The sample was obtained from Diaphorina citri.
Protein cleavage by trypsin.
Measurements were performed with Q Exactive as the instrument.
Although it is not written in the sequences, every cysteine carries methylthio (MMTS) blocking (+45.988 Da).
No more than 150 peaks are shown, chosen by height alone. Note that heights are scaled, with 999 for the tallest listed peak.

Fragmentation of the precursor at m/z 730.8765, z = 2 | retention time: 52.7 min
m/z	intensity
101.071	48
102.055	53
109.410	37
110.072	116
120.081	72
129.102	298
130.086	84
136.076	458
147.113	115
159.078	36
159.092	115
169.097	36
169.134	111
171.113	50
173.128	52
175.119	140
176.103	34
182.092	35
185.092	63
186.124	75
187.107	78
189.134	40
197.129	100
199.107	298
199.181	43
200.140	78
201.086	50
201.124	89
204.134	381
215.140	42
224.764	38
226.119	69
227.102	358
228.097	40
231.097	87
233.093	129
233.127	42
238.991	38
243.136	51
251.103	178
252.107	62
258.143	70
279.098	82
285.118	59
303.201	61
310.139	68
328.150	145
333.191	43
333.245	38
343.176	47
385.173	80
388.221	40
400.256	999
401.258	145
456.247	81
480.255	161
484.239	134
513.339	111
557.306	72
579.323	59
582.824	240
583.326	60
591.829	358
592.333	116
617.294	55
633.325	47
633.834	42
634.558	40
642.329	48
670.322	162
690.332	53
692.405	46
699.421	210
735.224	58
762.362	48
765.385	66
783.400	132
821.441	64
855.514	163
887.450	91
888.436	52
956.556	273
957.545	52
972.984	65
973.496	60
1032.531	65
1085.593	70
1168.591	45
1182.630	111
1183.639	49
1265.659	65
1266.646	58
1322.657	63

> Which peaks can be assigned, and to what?
147.113 y1+, 204.134 y2+, 303.201 y3+, 400.256 y4+, 513.339 y5+, 699.421 y6+, 855.514 y8+, 956.556 y9+, 1085.593 y10+, 591.829 y11++, 279.098 b2+, 129.102 y1-H2O+, 130.086 y1-NH3+, 186.124 y2-H2O+, 187.107 y2-NH3+, 582.824 y11-H2O++, 251.103 a2+, 159.078 int. TG, 169.134 int. PV-CO, 197.129 int. PV, 199.107 int. PE-CO, 227.102 int. PE, 231.097 int. ET, 258.143 int. TGV, 310.139 int. PET-H2O, 328.150 int. PET, 343.176 int. GVW, 385.173 int. PETG, 484.239 int. PETGV, 670.322 int. PETGVW, 102.055 immonium E, 136.076 immonium Y, 159.092 immonium W, 252.107 a2+ iso1, 401.258 y4+ iso1, 583.326 y11-H2O++ iso1, 592.333 y11++ iso1

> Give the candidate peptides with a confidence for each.
#1 YDPETGVWIPVGK - high, 99%